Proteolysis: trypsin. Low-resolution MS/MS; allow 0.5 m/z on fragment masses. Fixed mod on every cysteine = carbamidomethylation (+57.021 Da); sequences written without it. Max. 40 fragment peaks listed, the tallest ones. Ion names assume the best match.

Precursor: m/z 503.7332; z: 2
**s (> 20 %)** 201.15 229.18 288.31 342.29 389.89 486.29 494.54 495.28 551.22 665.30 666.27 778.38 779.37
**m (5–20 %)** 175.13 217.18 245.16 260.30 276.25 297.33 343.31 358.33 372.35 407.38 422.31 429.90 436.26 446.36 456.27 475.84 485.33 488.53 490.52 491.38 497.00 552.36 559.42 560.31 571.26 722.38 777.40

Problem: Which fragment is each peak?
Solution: {"y5": 665.30, "y6": 778.38, "y6 2+": 389.89, "parent-H2O 2+": 494.54, "b2": 229.18, "a2": 201.15, "y4": 551.22, "b3": 342.29, "y6 isotope": 779.37, "y5 isotope": 666.27, "y2": 276.25, "y3": 436.26, "b5": 571.26, "b4": 456.27, "y7 2+": 446.36, "y1": 175.13, "y4 isotope": 552.36}

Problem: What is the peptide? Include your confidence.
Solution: DLLNDCTR (secure)

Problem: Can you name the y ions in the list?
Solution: y1, y2, y3, y4, y5, y6 and y7.

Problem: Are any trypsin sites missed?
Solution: Zero missed sites.

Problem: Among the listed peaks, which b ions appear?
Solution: b2, b3, b4 and b5.